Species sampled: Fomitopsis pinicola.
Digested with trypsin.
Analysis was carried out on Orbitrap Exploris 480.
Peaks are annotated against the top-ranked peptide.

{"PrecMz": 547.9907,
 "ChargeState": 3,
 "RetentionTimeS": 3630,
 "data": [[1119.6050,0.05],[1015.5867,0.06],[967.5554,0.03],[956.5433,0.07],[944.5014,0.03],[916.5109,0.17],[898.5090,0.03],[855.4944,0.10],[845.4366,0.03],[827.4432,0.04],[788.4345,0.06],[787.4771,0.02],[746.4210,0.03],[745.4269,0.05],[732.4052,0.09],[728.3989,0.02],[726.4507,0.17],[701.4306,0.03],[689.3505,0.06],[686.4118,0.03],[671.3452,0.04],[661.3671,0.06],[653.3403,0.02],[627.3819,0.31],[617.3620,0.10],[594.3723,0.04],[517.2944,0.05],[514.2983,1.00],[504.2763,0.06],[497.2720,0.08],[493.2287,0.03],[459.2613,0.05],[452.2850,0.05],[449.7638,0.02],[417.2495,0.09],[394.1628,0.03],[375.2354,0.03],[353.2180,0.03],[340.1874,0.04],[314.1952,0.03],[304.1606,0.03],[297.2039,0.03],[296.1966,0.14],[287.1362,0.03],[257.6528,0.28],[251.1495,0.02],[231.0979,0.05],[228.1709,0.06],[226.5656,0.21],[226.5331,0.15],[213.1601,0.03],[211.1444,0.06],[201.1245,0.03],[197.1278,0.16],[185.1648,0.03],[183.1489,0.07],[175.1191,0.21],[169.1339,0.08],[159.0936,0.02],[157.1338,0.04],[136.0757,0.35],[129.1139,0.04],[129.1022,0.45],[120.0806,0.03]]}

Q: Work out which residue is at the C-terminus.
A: Arginine [R].

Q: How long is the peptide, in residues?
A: 14 residues long.

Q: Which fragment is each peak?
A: 175.1191 (y1), 304.1606 (y2), 417.2495 (y3), 514.2983 (y4), 257.6528 (y4^2), 627.3819 (y5), 314.1952 (y5^2), 726.4507 (y6), 855.4944 (y7), 956.5433 (y8), 1119.6050 (y9), 228.1709 (b2), 787.4771 (b7), 916.5109 (b8), 1015.5867 (b9), 287.1362 (y2-NH3), 497.2720 (y4-NH3), 211.1444 (b2-NH3), 898.5090 (b8-H2O), 169.1339 (int PV-CO), 185.1648 (int VL-CO), 197.1278 (int PV), 213.1601 (int VL), 231.0979 (int TE), 296.1966 (int PVV), 340.1874 (int PLE), 394.1628 (int YTE), 459.2613 (int PVVY), 493.2287 (int VYTE), 689.3505 (int PVVYTE), 129.1139 (immonium R), 136.0757 (immonium Y)

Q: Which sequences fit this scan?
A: VKPVVYTEVLPLER [very high, 98%]